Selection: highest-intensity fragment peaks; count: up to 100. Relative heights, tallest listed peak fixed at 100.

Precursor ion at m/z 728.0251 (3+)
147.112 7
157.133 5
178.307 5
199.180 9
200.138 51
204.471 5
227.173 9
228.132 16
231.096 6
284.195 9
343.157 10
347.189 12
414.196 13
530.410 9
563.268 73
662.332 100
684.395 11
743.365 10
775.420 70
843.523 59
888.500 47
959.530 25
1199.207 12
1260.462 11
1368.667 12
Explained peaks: {"y1": 147.112, "LI-CO internal": 199.180, "a2": 200.138, "LI internal": 227.173, "b2": 228.132, "TE internal": 231.096, "b3": 343.157, "y3": 347.189, "b4": 414.196, "y5": 563.268, "y6": 662.332, "b7": 743.365, "y7": 775.420, "y8": 888.500, "y9": 959.530, "y12": 1368.667}
Proposed peptide: NIDAVTEAMDYALIVSEAEK
Match probability: 0.99
PTMs: none | Elemental formula: C94H152N22O35S | Precursor error: +1.1 ppm | Backbone bonds with an ion: 12 of 19 | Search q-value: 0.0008 | Source protein: Alpha,alpha-trehalose-phosphate synthase [UDP-forming] 5 (TPS5, O23617) | Protein positions: 498-517

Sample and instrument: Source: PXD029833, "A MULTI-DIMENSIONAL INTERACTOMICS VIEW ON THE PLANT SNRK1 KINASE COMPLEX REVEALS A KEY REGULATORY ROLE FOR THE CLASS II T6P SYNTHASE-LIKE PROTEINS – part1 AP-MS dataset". Taxonomy: Arabidopsis thaliana. Proteins were subjected to digestion with trypsin.